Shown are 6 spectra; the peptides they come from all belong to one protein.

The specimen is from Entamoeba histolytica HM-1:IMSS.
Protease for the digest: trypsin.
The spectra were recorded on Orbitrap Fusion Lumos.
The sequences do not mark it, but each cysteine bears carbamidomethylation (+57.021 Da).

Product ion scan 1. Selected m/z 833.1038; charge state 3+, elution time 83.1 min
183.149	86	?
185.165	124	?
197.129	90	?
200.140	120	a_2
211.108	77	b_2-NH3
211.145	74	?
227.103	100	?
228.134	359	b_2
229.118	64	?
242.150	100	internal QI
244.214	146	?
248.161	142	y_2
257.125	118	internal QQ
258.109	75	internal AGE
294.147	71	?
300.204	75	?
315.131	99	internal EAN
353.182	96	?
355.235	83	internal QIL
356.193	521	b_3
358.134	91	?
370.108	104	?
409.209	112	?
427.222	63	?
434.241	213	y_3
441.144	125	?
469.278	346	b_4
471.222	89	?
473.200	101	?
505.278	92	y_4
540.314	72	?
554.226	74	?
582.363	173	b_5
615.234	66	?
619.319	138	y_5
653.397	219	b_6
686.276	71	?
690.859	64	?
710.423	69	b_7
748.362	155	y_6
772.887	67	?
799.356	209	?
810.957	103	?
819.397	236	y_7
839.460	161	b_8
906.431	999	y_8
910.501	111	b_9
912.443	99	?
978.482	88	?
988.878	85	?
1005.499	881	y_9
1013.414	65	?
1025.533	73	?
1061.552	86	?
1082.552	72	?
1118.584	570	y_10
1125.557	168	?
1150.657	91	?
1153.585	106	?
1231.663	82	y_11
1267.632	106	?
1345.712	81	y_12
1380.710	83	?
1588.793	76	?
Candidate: VQQILAGEANGANILVSAENAWTK (confidence 0.99)

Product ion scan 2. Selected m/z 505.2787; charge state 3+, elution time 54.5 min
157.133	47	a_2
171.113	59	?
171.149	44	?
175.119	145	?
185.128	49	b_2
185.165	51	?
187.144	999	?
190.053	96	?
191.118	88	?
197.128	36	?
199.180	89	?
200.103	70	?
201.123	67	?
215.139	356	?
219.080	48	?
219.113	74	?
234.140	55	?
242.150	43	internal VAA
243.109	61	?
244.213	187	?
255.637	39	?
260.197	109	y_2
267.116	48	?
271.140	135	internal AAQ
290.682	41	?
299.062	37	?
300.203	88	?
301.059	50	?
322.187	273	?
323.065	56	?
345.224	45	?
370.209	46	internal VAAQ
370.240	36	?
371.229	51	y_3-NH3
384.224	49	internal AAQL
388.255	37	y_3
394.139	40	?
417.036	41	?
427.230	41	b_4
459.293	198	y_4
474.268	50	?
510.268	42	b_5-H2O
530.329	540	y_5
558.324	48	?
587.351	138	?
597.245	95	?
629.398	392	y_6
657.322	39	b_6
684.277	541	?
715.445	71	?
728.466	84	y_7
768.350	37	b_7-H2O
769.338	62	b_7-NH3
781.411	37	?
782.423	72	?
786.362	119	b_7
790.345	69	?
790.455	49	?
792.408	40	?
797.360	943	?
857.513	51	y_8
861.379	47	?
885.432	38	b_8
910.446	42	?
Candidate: IANQTEEVVAAQLK (confidence 0.99)
Looks chimeric with: TLLSCDFR [z=2] - 175.12 (y_1), 215.14 (b_2), 322.19 (y_2), 597.25 (y_4), 684.28 (y_5), 797.36 (y_6), 910.45 (y_7)

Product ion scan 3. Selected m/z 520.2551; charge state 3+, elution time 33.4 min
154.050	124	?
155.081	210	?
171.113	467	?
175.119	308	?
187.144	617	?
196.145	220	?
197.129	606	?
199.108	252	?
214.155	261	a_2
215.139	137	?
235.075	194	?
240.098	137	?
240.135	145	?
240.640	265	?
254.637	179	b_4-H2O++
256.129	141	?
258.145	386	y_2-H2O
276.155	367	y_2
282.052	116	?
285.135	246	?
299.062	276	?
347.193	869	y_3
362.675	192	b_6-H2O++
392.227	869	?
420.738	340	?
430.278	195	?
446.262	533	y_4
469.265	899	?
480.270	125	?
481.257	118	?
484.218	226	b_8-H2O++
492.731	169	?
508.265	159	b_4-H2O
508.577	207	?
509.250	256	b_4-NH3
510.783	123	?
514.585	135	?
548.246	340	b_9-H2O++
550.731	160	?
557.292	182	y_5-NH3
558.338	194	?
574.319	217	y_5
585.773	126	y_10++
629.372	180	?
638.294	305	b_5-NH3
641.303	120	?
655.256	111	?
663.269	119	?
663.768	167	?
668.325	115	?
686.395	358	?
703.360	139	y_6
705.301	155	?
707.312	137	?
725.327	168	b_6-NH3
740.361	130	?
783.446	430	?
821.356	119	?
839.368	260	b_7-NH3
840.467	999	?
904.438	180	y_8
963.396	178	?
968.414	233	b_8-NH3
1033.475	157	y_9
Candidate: QIFHESNEQVAEK (confidence 0.99)
Looks chimeric with: TPGPGAQAALR [z=2] - 175.12 (y_1), 199.11 (b_2), 256.13 (b_3), 430.28 (y_4), 558.34 (y_5), 629.37 (y_6), 686.40 (y_7), 783.45 (y_8), 840.47 (y_9)

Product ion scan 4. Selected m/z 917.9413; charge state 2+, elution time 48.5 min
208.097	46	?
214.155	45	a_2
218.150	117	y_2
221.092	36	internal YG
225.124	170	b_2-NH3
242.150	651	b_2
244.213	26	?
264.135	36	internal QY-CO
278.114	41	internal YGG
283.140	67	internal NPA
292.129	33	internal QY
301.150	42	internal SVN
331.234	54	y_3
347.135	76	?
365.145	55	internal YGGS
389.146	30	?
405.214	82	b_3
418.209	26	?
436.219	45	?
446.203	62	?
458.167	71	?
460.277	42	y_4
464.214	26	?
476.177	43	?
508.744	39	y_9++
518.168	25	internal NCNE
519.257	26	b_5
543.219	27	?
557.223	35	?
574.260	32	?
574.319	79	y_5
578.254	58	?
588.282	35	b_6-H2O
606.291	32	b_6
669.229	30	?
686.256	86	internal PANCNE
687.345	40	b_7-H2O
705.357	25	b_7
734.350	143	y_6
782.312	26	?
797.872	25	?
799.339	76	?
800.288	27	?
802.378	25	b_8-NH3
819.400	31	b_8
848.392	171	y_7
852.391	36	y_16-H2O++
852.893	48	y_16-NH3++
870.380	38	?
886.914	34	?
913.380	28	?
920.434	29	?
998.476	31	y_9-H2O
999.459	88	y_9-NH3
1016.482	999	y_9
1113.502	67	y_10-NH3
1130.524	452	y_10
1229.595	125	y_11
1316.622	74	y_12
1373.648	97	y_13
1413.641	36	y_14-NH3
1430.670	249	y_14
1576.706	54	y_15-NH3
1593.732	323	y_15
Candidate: IQYGGSVNPANCNELAK (confidence 0.99)

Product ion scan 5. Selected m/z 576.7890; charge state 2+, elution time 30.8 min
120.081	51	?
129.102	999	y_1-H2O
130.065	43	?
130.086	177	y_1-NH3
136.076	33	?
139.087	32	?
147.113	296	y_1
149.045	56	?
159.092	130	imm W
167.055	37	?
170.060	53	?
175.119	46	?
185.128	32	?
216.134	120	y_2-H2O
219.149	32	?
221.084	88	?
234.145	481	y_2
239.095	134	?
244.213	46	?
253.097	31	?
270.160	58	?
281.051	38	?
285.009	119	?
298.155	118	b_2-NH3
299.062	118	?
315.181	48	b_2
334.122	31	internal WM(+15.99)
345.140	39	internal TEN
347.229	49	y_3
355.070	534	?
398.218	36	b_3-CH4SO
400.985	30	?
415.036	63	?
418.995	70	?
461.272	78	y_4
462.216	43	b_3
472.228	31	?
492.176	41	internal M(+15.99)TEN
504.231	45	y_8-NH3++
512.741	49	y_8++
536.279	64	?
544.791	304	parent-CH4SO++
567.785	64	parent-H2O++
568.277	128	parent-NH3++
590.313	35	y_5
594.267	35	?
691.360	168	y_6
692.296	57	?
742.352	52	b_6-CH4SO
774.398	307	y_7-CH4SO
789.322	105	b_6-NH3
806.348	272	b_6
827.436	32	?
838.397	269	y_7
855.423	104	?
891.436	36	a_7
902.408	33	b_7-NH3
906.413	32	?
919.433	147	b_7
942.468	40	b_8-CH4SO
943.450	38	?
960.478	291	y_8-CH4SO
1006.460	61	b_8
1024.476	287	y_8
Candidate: KWM(+15.99)TENISK (confidence 0.99)

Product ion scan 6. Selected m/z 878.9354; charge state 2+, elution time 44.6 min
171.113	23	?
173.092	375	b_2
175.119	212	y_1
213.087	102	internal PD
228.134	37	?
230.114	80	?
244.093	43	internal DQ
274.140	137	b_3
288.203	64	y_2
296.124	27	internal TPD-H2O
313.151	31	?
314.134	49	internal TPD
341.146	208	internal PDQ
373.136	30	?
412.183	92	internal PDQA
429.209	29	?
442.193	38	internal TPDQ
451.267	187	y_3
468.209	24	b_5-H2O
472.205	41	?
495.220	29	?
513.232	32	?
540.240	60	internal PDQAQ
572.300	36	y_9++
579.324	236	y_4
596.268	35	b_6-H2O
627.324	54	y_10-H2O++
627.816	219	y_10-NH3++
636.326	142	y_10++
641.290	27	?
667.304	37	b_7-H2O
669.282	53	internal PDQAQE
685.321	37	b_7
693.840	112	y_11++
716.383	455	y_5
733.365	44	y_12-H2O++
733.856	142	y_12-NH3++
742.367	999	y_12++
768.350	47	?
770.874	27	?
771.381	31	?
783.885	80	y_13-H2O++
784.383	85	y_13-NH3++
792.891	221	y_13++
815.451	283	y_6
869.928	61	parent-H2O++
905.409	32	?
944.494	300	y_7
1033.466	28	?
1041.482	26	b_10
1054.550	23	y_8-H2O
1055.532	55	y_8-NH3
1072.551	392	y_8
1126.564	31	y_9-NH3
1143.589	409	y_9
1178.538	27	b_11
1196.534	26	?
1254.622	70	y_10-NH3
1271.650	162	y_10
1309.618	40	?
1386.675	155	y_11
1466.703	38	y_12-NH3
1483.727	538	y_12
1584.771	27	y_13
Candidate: TATPDQAQEVHQYIR (confidence 0.99)

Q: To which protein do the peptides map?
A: Triosephosphate isomerase (TPI, O02611).

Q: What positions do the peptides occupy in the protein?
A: VQQILAGEANGANILVSAENAWTK (54-77), QIFHESNEQVAEK (107-119), IANQTEEVVAAQLK (142-155), TATPDQAQEVHQYIR (184-198), KWMTENISK (199-207), IQYGGSVNPANCNELAK (215-231).

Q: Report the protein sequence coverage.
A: 92 of 261 residues covered (35%).